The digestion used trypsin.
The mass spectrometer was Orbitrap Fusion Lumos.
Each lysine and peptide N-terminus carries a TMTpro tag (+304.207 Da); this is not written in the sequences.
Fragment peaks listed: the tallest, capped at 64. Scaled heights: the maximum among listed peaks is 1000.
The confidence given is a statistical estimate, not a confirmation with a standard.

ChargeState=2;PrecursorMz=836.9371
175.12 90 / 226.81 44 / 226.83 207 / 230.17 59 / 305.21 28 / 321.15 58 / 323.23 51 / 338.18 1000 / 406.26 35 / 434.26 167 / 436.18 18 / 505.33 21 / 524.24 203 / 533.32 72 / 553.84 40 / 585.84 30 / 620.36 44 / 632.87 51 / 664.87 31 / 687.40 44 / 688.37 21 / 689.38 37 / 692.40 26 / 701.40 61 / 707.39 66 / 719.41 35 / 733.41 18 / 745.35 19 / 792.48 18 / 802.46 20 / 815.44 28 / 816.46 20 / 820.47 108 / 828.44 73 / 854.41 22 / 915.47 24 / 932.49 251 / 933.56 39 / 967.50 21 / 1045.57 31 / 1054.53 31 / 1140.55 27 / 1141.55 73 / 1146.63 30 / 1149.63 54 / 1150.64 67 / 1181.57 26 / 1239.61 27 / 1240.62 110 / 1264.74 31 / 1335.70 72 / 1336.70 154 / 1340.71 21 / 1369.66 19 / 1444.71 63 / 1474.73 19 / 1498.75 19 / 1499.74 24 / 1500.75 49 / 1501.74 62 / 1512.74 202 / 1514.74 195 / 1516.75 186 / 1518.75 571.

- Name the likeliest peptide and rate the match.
  EVSSLLTDADYR
P(correct): 99%
Other contenders: none found

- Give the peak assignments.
  175.12 y1+; 305.21 whole tag; 321.15 y2-NH3+; 338.18 y2+; 406.26 a1+; 434.26 b1+; 436.18 y3-NH3+; 505.33 a2+; 524.24 y4+; 533.32 b2+; 620.36 b3+; 689.38 b4-H2O+; 707.39 b4+; 792.48 a5+; 802.46 b5-H2O+; 820.47 b5+; 828.44 precursor-NH3++; 933.56 b6+; 1140.55 y10+; 1149.63 b8+; 1150.64 b8+ isotope; 1239.61 y11+; 1335.70 b10+; 1498.75 b11+; 1499.74 b11+ isotope

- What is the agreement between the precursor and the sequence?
  The error is -2.6 ppm, given a calculated m/z of 836.9393.

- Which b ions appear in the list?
  b1, b2, b3, b4, b5, b6, b8, b10 and b11.

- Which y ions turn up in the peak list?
  y1, y2, y4, y10 and y11.

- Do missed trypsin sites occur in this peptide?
  No, none.